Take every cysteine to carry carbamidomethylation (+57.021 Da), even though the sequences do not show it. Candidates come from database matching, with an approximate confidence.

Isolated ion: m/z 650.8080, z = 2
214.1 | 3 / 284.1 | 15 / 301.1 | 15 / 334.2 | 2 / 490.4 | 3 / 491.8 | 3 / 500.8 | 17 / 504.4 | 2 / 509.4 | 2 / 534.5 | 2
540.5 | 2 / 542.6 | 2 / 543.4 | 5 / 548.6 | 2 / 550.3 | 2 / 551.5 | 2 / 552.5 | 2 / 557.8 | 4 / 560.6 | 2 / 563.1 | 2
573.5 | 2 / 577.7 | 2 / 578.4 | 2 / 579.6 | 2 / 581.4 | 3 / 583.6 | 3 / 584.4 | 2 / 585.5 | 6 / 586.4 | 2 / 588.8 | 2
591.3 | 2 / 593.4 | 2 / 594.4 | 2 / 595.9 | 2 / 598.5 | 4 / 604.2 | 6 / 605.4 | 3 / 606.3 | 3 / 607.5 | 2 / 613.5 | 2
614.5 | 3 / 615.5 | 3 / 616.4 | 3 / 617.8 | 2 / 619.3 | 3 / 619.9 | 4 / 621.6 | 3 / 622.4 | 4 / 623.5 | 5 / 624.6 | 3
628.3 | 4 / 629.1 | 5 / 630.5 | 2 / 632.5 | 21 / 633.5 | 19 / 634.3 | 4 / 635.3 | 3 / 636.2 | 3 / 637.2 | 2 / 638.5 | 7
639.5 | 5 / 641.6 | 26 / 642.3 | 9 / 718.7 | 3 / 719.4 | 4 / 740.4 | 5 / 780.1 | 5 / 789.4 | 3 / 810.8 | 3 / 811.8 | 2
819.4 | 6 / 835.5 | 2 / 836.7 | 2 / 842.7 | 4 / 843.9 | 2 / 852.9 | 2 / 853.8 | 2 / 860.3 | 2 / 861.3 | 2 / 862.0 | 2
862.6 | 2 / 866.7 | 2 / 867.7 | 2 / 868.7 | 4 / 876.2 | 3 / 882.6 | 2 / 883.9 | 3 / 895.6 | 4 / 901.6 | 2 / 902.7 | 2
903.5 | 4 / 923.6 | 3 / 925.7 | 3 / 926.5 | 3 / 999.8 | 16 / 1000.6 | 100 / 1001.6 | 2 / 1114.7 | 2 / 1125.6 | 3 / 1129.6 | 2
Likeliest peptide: WNPYSYTYAK[+8.0142] (98%)
Modified residues: a heavy SILAC label on K10
Molecular formula: C57[13C]6H81N11[15N]2O17
Explained intensity: 39%
Protein: Uncharacterized protein (NWMN_0526, A0A0H3K768)
Taxon: Staphylococcus aureus
Precursor neutral mass: 1299.601 Da
Residues whose order the peaks leave open: S5-Y6, T7-K10
Fragment annotation:
m/z 1000.6: y8
m/z 641.6: precursor-H2O++
m/z 500.8: y8++
m/z 301.1: b2
m/z 284.1: b2-NH3
m/z 740.4: y6
m/z 543.4: b4-H2O
m/z 903.5: y7
m/z 490.4: y4
m/z 1114.7: y9
m/z 1001.6: y8 isotope

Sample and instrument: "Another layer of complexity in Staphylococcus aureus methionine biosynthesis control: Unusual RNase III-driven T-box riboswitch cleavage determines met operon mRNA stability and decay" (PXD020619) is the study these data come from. The sample was taken from Staphylococcus aureus subsp. aureus str. Newman. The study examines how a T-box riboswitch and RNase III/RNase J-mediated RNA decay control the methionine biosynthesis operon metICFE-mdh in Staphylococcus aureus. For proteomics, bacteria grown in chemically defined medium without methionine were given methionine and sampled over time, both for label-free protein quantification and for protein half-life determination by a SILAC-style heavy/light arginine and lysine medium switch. Protein cleavage by trypsin. How were the ions fragmented? By CID. Fragment tolerance: 0.5 m/z.